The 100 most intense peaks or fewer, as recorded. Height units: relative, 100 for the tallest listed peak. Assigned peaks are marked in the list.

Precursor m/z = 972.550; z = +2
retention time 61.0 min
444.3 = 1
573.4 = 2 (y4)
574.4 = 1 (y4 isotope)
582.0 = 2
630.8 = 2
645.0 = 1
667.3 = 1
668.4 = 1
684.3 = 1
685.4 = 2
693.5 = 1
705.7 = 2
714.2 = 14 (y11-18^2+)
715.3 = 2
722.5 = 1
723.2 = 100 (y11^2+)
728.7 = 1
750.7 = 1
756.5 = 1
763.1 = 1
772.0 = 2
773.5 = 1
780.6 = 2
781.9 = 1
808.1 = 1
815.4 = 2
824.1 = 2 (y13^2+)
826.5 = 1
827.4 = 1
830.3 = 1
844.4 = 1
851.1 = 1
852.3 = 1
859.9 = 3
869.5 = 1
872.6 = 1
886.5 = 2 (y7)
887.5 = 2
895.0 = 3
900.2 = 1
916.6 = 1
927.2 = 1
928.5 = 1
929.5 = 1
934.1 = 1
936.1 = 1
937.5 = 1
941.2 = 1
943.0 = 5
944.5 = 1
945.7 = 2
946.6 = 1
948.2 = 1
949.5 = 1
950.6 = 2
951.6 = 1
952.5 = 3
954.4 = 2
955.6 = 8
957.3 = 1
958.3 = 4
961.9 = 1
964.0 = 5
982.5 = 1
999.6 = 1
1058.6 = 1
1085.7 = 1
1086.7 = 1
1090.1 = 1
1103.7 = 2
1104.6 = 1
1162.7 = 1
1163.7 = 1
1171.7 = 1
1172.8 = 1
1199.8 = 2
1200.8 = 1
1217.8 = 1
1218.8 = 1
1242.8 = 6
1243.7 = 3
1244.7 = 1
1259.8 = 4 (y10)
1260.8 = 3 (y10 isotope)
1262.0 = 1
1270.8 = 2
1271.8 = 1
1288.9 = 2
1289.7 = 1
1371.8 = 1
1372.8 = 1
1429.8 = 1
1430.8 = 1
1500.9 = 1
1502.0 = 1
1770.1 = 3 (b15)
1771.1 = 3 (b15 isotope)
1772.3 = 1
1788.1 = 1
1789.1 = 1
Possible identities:
1. ILASDK[+57.0215]PYILAEELRR (moderate)

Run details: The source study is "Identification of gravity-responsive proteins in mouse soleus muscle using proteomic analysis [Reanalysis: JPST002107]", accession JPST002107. Material from Mus musculus was analysed. Experimental condition: strain: C57BL/6J; material: soleus muscle; treatment: hindlimb unloading. enzyme=trypsin. The instrument was LTQ Orbitrap Elite. Fragment m/z values are accurate only to about 0.5.